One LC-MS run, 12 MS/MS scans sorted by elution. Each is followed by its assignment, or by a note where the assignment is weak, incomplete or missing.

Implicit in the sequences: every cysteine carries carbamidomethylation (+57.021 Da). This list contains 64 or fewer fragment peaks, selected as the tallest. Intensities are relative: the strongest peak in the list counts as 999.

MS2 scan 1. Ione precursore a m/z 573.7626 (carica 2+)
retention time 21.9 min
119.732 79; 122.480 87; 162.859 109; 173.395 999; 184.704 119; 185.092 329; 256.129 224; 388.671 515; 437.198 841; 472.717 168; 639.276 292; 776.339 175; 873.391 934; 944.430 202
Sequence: TTAPHDDSFR, probability 90%
Fragment annotation:
119.732 79 (?); 122.480 87 (?); 162.859 109 (?); 173.395 999 (?); 184.704 119 (?); 185.092 329 (b(2)-H2O); 256.129 224 (b(3)-H2O); 388.671 515 (y(6)^2); 437.198 841 (y(7)^2); 472.717 168 (y(8)^2); 639.276 292 (y(5)); 776.339 175 (y(6)); 873.391 934 (y(7)); 944.430 202 (y(8))

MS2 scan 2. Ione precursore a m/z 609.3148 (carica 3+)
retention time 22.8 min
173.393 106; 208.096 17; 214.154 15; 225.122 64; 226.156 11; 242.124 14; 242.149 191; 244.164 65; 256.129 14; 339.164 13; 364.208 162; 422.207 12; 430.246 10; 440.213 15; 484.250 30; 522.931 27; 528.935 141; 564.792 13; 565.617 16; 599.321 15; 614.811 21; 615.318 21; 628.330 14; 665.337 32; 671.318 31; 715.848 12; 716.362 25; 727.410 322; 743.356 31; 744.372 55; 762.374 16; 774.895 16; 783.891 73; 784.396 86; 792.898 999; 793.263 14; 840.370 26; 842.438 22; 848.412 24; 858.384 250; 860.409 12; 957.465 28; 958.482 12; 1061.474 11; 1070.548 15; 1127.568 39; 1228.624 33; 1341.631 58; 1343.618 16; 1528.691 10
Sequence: IQPGTTTGLDDPRTEPK, probability 99%
Fragment annotation:
173.393 106 (?); 208.096 17 (?); 214.154 15 (a(2)); 225.122 64 (b(2)-NH3); 226.156 11 (y(2)-H2O); 242.124 14 (?); 242.149 191 (b(2)); 244.164 65 (y(2)); 256.129 14 (int(PGT)); 339.164 13 (?); 364.208 162 (y(6)^2); 422.207 12 (?); 430.246 10 (?); 440.213 15 (?); 484.250 30 (int(PRTE)); 522.931 27 (?); 528.935 141 (y(15)^3); 564.792 13 (?); 565.617 16 (?); 599.321 15 (?); 614.811 21 (y(11)^2); 615.318 21 (y(11)^2 M+1); 628.330 14 (?); 665.337 32 (y(12)^2); 671.318 31 (?); 715.848 12 (?); 716.362 25 (?); 727.410 322 (y(6)); 743.356 31 (?); 744.372 55 (y(14)^2); 762.374 16 (?); 774.895 16 (?); 783.891 73 (y(15)-H2O^2); 784.396 86 (y(15)-H2O^2 M+1); 792.898 999 (y(15)^2); 793.263 14 (?); 840.370 26 (?); 842.438 22 (y(7)); 848.412 24 (y(16)-NH3^2); 858.384 250 (?); 860.409 12 (?); 957.465 28 (y(8)); 958.482 12 (?); 1061.474 11 (?); 1070.548 15 (y(9)); 1127.568 39 (y(10)); 1228.624 33 (y(11)); 1341.631 58 (?); 1343.618 16 (?); 1528.691 10 (?)

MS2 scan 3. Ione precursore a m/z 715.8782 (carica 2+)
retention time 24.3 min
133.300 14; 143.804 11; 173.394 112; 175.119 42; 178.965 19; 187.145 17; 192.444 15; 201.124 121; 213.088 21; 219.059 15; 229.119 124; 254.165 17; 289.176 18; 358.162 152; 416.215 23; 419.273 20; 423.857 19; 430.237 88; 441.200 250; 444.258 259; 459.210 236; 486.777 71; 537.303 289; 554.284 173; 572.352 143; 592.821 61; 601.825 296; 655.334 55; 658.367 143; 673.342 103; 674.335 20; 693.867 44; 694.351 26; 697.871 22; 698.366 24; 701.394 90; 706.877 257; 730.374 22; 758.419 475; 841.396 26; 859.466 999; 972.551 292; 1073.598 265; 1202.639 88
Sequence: DLETITGQ[Deamidated]KPATR, probability 99%
Fragment annotation:
133.300 14 (?); 143.804 11 (?); 173.394 112 (?); 175.119 42 (y(1)); 178.965 19 (?); 187.145 17 (?); 192.444 15 (?); 201.124 121 (a(2)); 213.088 21 (?); 219.059 15 (?); 229.119 124 (b(2)); 254.165 17 (?); 289.176 18 (?); 358.162 152 (b(3)); 416.215 23 (int(TGQ[Deamidated]K)); 419.273 20 (?); 423.857 19 (?); 430.237 88 (y(8)^2); 441.200 250 (b(4)-H2O); 444.258 259 (y(4)); 459.210 236 (b(4)); 486.777 71 (y(9)^2); 537.303 289 (y(10)^2); 554.284 173 (b(5)-H2O); 572.352 143 (y(5)); 592.821 61 (y(11)-H2O^2); 601.825 296 (y(11)^2); 655.334 55 (b(6)-H2O); 658.367 143 (y(12)^2); 673.342 103 (b(6)); 674.335 20 (?); 693.867 44 (?); 694.351 26 (?); 697.871 22 (?); 698.366 24 (?); 701.394 90 (y(6)); 706.877 257 (p-H2O^2); 730.374 22 (?); 758.419 475 (y(7)); 841.396 26 (b(8)-H2O); 859.466 999 (y(8)); 972.551 292 (y(9)); 1073.598 265 (y(10)); 1202.639 88 (y(11))

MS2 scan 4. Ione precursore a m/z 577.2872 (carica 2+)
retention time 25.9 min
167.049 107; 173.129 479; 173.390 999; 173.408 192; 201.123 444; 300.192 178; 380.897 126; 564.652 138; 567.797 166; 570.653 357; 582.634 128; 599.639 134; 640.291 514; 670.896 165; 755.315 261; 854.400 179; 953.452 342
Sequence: TVVVDPAGVCH, probability 90%
Fragment annotation:
167.049 107 (?); 173.129 479 (a(2)); 173.390 999 (?); 173.408 192 (?); 201.123 444 (b(2)); 300.192 178 (b(3)); 380.897 126 (?); 564.652 138 (?); 567.797 166 (?); 570.653 357 (?); 582.634 128 (?); 599.639 134 (?); 640.291 514 (y(6)); 670.896 165 (?); 755.315 261 (y(7)); 854.400 179 (?); 953.452 342 (y(9))

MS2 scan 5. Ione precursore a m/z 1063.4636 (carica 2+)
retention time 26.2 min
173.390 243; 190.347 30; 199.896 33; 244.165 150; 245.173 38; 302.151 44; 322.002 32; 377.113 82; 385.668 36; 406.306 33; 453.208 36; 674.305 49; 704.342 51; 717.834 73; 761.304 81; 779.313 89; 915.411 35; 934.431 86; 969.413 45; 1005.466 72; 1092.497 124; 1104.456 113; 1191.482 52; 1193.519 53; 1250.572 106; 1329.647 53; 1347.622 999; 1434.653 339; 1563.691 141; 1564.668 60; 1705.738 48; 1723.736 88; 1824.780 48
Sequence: GIMTCESPGTSATECGSGVPK, probability 99%
Fragment annotation:
173.390 243 (?); 190.347 30 (?); 199.896 33 (?); 244.165 150 (y(2)); 245.173 38 (?); 302.151 44 (b(3)); 322.002 32 (?); 377.113 82 (int(CES)); 385.668 36 (?); 406.306 33 (?); 453.208 36 (?); 674.305 49 (y(14)^2); 704.342 51 (y(7)); 717.834 73 (y(15)^2); 761.304 81 (b(7)-H2O); 779.313 89 (b(7)); 915.411 35 (?); 934.431 86 (y(9)); 969.413 45 (y(19)-H2O^2); 1005.466 72 (y(10)); 1092.497 124 (y(11)); 1104.456 113 (?); 1191.482 52 (?); 1193.519 53 (?); 1250.572 106 (y(13)); 1329.647 53 (?); 1347.622 999 (y(14)); 1434.653 339 (y(15)); 1563.691 141 (y(16)); 1564.668 60 (?); 1705.738 48 (y(17)-H2O); 1723.736 88 (y(17)); 1824.780 48 (y(18))

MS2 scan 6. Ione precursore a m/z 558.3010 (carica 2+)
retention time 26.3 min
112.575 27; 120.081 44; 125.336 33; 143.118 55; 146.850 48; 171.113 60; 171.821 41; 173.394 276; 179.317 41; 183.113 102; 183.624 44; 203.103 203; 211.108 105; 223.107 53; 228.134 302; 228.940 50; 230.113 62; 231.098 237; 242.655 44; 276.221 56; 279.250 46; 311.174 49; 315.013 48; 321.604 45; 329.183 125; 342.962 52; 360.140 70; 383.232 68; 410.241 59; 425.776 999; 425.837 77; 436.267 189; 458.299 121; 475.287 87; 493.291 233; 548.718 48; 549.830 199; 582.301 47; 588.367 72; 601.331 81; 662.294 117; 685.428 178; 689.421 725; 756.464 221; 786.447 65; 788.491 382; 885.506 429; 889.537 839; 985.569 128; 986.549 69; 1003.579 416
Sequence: TEEAGGLPTIK, probability 80%
Fragment annotation:
112.575 27 (?); 120.081 44 (?); 125.336 33 (?); 143.118 55 (?); 146.850 48 (?); 171.113 60 (?); 171.821 41 (?); 173.394 276 (?); 179.317 41 (?); 183.113 102 (?); 183.624 44 (?); 203.103 203 (a(2)); 211.108 105 (?); 223.107 53 (?); 228.134 302 (?); 228.940 50 (?); 230.113 62 (?); 231.098 237 (b(2)); 242.655 44 (?); 276.221 56 (?); 279.250 46 (?); 311.174 49 (?); 315.013 48 (?); 321.604 45 (?); 329.183 125 (?); 342.962 52 (?); 360.140 70 (b(3)); 383.232 68 (?); 410.241 59 (?); 425.776 999 (?); 425.837 77 (?); 436.267 189 (?); 458.299 121 (y(4)); 475.287 87 (?); 493.291 233 (?); 548.718 48 (?); 549.830 199 (?); 582.301 47 (?); 588.367 72 (?); 601.331 81 (?); 662.294 117 (?); 685.428 178 (y(7)); 689.421 725 (?); 756.464 221 (y(8)); 786.447 65 (?); 788.491 382 (?); 885.506 429 (y(9)); 889.537 839 (?); 985.569 128 (?); 986.549 69 (?); 1003.579 416 (?)

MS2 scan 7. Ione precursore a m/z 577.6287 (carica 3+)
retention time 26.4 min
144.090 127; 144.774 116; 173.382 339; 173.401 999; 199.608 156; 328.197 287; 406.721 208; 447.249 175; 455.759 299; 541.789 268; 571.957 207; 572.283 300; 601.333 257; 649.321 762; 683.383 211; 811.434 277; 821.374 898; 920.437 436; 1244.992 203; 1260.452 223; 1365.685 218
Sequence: DKRPSVQVGDPFEEK, probability 90%
Fragment annotation:
144.090 127 (?); 144.774 116 (?); 173.382 339 (?); 173.401 999 (?); 199.608 156 (?); 328.197 287 (?); 406.721 208 (?); 447.249 175 (b(8)-NH3^2); 455.759 299 (b(8)^2); 541.789 268 (b(10)^2); 571.957 207 (p-NH3^3); 572.283 300 (?); 601.333 257 (?); 649.321 762 (y(5)); 683.383 211 (b(6)); 811.434 277 (b(7)); 821.374 898 (y(7)); 920.437 436 (y(8)); 1244.992 203 (?); 1260.452 223 (?); 1365.685 218 (?)

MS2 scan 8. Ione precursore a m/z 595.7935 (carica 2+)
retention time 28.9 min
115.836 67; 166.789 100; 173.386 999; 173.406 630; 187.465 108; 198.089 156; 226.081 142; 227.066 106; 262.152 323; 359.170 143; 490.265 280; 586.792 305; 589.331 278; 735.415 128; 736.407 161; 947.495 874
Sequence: QDPNFVLN[Deamidated]SR, probability 95%
Fragment annotation:
115.836 67 (?); 166.789 100 (?); 173.386 999 (?); 173.406 630 (?); 187.465 108 (?); 198.089 156 (?); 226.081 142 (b(2)-H2O); 227.066 106 (b(2)-NH3); 262.152 323 (y(2)); 359.170 143 (y(3)-H2O); 490.265 280 (y(4)); 586.792 305 (p-H2O^2); 589.331 278 (y(5)); 735.415 128 (?); 736.407 161 (y(6)); 947.495 874 (y(8))

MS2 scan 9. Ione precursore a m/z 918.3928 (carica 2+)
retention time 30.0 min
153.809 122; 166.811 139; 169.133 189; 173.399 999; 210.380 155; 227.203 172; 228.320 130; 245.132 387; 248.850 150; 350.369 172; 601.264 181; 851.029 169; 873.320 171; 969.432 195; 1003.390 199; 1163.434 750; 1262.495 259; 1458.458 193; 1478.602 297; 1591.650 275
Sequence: LMIDTVCSDAEGAHTSE, probability 90%
Fragment annotation:
153.809 122 (?); 166.811 139 (?); 169.133 189 (?); 173.399 999 (?); 210.380 155 (?); 227.203 172 (?); 228.320 130 (?); 245.132 387 (b(2)); 248.850 150 (?); 350.369 172 (?); 601.264 181 (y(6)); 851.029 169 (?); 873.320 171 (?); 969.432 195 (?); 1003.390 199 (y(10)); 1163.434 750 (y(11)); 1262.495 259 (y(12)); 1458.458 193 (?); 1478.602 297 (?); 1591.650 275 (y(15))

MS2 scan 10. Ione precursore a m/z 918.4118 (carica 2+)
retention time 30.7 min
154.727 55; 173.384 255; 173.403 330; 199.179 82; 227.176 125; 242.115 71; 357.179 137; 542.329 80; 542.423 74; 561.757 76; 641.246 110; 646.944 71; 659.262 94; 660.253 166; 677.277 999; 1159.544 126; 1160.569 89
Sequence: LLLSDSTNADEPGSSNSE, probability 60%
Fragment annotation:
154.727 55 (?); 173.384 255 (?); 173.403 330 (?); 199.179 82 (a(2)); 227.176 125 (b(2)); 242.115 71 (int(PGS)); 357.179 137 (?); 542.329 80 (b(5)); 542.423 74 (?); 561.757 76 (?); 641.246 110 (?); 646.944 71 (?); 659.262 94 (y(7)-H2O); 660.253 166 (y(7)-NH3); 677.277 999 (y(7)); 1159.544 126 (b(11)); 1160.569 89 (?)

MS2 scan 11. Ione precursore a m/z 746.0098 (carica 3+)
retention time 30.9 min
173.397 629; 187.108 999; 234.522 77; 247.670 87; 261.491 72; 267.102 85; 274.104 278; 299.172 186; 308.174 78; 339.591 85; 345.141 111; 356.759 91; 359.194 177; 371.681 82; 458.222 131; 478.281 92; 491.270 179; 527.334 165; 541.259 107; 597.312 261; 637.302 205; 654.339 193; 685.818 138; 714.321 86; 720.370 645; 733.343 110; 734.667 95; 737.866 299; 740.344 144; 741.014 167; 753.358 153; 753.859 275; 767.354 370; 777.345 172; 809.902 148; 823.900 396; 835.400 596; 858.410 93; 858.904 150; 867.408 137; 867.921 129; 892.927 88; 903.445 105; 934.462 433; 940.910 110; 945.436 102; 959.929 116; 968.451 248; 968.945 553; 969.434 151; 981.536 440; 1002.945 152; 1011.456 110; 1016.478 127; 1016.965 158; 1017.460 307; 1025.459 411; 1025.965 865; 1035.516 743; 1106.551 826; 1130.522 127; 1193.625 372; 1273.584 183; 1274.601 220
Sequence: LGHGIGLDEHEDPYLSSDNPA, probability 90%
Fragment annotation:
173.397 629 (?); 187.108 999 (y(2)); 234.522 77 (?); 247.670 87 (?); 261.491 72 (?); 267.102 85 (?); 274.104 278 (?); 299.172 186 (?); 308.174 78 (b(3)); 339.591 85 (?); 345.141 111 (?); 356.759 91 (?); 359.194 177 (?); 371.681 82 (?); 458.222 131 (?); 478.281 92 (b(5)); 491.270 179 (?); 527.334 165 (?); 541.259 107 (?); 597.312 261 (?); 637.302 205 (b(12)^2); 654.339 193 (?); 685.818 138 (b(13)^2); 714.321 86 (?); 720.370 645 (?); 733.343 110 (?); 734.667 95 (?); 737.866 299 (?); 740.344 144 (p-NH3^3); 741.014 167 (?); 753.358 153 (?); 753.859 275 (?); 767.354 370 (b(14)^2); 777.345 172 (?); 809.902 148 (?); 823.900 396 (b(15)^2); 835.400 596 (?); 858.410 93 (b(16)-H2O^2); 858.904 150 (?); 867.408 137 (b(16)^2); 867.921 129 (?); 892.927 88 (?); 903.445 105 (?); 934.462 433 (?); 940.910 110 (?); 945.436 102 (y(9)-H2O); 959.929 116 (?); 968.451 248 (b(18)^2); 968.945 553 (b(18)^2 M+1); 969.434 151 (?); 981.536 440 (?); 1002.945 152 (?); 1011.456 110 (?); 1016.478 127 (?); 1016.965 158 (b(19)-NH3^2); 1017.460 307 (b(19)-NH3^2 M+1); 1025.459 411 (b(19)^2); 1025.965 865 (b(19)^2 M+1); 1035.516 743 (?); 1106.551 826 (?); 1130.522 127 (?); 1193.625 372 (?); 1273.584 183 (b(12)); 1274.601 220 (?)

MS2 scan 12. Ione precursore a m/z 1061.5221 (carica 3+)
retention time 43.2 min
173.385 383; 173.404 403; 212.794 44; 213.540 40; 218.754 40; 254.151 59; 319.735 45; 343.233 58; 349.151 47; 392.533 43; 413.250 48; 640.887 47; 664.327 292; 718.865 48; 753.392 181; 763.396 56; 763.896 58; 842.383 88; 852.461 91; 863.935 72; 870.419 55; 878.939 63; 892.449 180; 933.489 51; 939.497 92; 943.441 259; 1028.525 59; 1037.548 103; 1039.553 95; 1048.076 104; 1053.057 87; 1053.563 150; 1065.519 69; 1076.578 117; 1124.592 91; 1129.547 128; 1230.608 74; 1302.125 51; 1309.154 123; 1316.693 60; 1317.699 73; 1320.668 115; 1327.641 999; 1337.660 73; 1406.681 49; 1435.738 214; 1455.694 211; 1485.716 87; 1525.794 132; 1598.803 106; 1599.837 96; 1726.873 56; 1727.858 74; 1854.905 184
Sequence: ISAVPFHVWSPDVYQGAPTSVTGYMAAMAK as its M+1 isotope, probability 90%
Fragment annotation:
173.385 383 (?); 173.404 403 (?); 212.794 44 (?); 213.540 40 (?); 218.754 40 (?); 254.151 59 (b(3)-H2O); 319.735 45 (?); 343.233 58 (?); 349.151 47 (int(YQG)); 392.533 43 (?); 413.250 48 (?); 640.887 47 (?); 664.327 292 (y(13)^2); 718.865 48 (?); 753.392 181 (?); 763.396 56 (?); 763.896 58 (?); 842.383 88 (y(8)); 852.461 91 (?); 863.935 72 (b(15)^2); 870.419 55 (?); 878.939 63 (?); 892.449 180 (b(16)^2); 933.489 51 (?); 939.497 92 (?); 943.441 259 (y(9)); 1028.525 59 (?); 1037.548 103 (b(9)); 1039.553 95 (?); 1048.076 104 (?); 1053.057 87 (?); 1053.563 150 (?); 1065.519 69 (?); 1076.578 117 (?); 1124.592 91 (b(10)); 1129.547 128 (y(11)); 1230.608 74 (y(12)); 1302.125 51 (?); 1309.154 123 (?); 1316.693 60 (?); 1317.699 73 (?); 1320.668 115 (?); 1327.641 999 (y(13)); 1337.660 73 (b(25)-NH3^2); 1406.681 49 (?); 1435.738 214 (b(13)); 1455.694 211 (y(15)); 1485.716 87 (?); 1525.794 132 (?); 1598.803 106 (b(14)); 1599.837 96 (?); 1726.873 56 (b(15)); 1727.858 74 (?); 1854.905 184 (b(17))

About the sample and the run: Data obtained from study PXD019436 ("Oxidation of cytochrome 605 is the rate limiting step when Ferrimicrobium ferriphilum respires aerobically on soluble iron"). Species: Ferrimicrobium acidiphilum DSM 19497. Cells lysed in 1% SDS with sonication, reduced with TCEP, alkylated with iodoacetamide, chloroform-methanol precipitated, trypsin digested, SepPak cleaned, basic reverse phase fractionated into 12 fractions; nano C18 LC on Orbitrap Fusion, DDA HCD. Experimental condition: run type: fraction series; strain: DSM 19497; material: cells; fraction: basic reverse phase fraction 05. The protease here was trypsin. Note that the data were acquired on Orbitrap Fusion with HCD fragmentation.